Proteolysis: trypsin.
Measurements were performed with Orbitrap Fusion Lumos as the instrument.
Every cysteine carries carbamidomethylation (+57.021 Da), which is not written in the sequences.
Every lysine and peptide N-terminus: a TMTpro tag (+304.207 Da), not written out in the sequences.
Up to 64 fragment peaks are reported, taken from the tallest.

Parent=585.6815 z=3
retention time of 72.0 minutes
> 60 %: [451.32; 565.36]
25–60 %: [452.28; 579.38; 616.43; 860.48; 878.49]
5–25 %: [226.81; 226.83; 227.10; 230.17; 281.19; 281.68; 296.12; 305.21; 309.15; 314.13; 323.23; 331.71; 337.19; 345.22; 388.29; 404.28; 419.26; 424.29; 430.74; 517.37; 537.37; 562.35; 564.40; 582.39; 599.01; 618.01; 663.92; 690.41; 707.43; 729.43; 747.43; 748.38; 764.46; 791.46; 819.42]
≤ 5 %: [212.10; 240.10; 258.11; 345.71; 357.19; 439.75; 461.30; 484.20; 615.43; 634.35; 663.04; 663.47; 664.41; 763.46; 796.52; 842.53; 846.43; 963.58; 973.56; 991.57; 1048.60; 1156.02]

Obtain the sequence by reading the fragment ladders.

Neutral precursor mass: 1754.023 Da, from m/z 585.6815 at charge 3+.

y series | from C-terminus | start H2O + H+ (19.018):
y1 451.32: +432.30 = K(+304.21)
y2 579.38: +128.06 = Q
y3 707.43: +128.05 = Q
y4 764.46: +57.03 = G
Step from the last y ion to MH+: 990.57 = an unassigned stretch

b ions: N-terminus first, starting mass one proton (1.007):
b1 452.28: +451.27 = F with the terminal +304.21
b2 565.36: +113.08 = L/I
b4 791.46: +226.10 = a gap that fits E + P (order open)
b5 878.49: +87.03 = S
b6 991.57: +113.08 = L/I
b7 1048.60: +57.03 = G
From the last b ion to the whole peptide (MH+, less water): 688.42 = an unassigned stretch

So far the sequence reads FL[gap 226.10]SLGQQK, with masses in place of the unread parts. L stands for leucine or isoleucine, which have the same mass.

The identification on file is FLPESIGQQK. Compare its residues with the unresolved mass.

PE weighs 226.095, for the gap of 226.10.
Whole peptide: calculated 1754.022 Da, measured 1754.023.

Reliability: confident
Annotated peaks: 227.10 (PE internal); 281.68 (y2-NH3^2); 296.12 (PES-H2O internal); 305.21 (intact tag); 314.13 (PES internal); 345.71 (y3-NH3^2); 424.29 (a1); 451.32 (y1); 452.28 (b1); 537.37 (a2); 562.35 (y2-NH3); 565.36 (b2); 579.38 (y2); 690.41 (y3-NH3); 707.43 (y3); 747.43 (y4-NH3); 763.46 (a4); 764.46 (y4); 791.46 (b4); 860.48 (b5-H2O); 878.49 (b5); 963.58 (a6); 973.56 (b6-H2O); 991.57 (b6); 1048.60 (b7)